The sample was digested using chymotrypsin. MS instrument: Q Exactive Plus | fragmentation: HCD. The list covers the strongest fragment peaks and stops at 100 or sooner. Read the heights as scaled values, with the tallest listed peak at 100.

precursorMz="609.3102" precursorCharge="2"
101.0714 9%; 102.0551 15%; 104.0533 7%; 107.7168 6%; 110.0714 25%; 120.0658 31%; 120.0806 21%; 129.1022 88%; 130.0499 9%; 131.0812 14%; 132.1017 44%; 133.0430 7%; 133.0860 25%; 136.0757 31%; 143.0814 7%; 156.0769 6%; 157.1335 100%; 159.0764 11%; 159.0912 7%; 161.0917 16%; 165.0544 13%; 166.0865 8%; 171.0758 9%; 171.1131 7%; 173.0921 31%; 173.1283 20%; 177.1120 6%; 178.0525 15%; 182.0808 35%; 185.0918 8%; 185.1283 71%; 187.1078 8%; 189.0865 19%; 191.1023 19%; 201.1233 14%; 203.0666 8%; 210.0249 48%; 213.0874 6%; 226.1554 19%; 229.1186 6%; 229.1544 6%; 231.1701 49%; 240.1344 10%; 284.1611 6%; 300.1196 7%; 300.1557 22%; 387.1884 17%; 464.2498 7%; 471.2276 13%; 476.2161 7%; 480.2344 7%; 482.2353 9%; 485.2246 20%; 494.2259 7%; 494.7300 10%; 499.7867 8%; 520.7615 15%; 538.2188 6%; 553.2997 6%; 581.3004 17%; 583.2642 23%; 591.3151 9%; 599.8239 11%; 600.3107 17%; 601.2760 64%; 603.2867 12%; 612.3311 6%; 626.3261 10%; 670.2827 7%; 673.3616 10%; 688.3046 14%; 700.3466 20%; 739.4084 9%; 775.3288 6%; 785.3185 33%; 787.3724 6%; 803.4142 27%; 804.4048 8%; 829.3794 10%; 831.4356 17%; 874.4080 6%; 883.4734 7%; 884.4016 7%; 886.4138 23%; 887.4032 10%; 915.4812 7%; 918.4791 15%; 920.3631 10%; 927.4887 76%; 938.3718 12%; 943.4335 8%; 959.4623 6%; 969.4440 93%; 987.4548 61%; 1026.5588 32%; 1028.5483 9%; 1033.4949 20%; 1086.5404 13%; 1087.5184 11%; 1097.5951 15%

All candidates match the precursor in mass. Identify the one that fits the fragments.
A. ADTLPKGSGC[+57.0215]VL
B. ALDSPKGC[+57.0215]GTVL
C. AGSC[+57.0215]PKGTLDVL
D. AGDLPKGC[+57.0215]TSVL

The answer is ALDSPKGC[+57.0215]GTVL, option B. Matched b and y ions by option: 5 for A, 14 for B, 6 for C and 5 for D.

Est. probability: 0.99
Peak annotations:
m/z 132.1017: y1
m/z 231.1701: y2
m/z 831.4356: y8
m/z 918.4791: y9
m/z 1033.4949: y10
m/z 185.1283: b2
m/z 300.1557: b3
m/z 387.1884: b4
m/z 612.3311: b6
m/z 829.3794: b8
m/z 886.4138: b9
m/z 987.4548: b10
m/z 494.2259: b10++
m/z 1086.5404: b11
m/z 969.4440: b10-H2O
m/z 485.2246: b10-H2O++
m/z 157.1335: a2
m/z 959.4623: a10
m/z 600.3107: precursor-H2O++
m/z 300.1196: int DSP
m/z 601.2760: int PKGC[+57.0215]GT
m/z 133.0430: immonium C(cam)